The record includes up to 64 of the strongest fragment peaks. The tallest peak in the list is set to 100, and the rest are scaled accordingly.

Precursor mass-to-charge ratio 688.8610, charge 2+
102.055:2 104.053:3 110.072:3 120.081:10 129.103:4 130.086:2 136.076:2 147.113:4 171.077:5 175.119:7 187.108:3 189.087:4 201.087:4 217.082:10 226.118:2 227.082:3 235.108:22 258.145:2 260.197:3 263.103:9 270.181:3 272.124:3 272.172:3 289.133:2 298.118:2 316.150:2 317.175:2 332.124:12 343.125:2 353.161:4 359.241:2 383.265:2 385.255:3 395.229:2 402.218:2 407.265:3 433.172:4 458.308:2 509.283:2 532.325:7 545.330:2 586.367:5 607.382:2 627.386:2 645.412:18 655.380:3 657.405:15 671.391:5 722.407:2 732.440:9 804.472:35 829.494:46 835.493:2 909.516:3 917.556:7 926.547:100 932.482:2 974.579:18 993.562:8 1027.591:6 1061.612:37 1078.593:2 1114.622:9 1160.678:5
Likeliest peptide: DFSTPPSIFLPR
Certainty: 90%
Elemental formula: C65H97N15O18
Error: -4.5 ppm
Explained intensity: 55%
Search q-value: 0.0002
Precursor neutral mass: 1375.707 Da
Matched peaks:
y1	175.119
y2	272.172
y3	385.255
y4	532.325
y5	645.412
y6	732.440
y7	829.494
y8	926.547
y9	1027.591
y10	1114.622
b2	263.103
y8-NH3	909.516
b3-H2O	332.124
b4-H2O	433.172
a2	235.108
ST-H2O internal	171.077
ST internal	189.087
PPSI internal	395.229
PPSIFL internal	655.380
immonium F	120.081
Further peaks fit a co-eluting peptide: TDVSGLFAQVIAR, 2+, precursor 688.88. Ions: b2 217.082, b3 316.150, y3 359.241, y4 458.308, y5 586.367, y6 657.405, y7 804.472, y8 917.556, y9 974.579, y10 1061.612, y11 1160.678

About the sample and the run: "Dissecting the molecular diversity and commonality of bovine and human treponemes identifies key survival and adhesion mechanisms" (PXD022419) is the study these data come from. Experimental condition: organism: Treponema phagedenis; material: cell pellet. The protein sample was treated with trypsin for digestion. Which instrument? Q Exactive.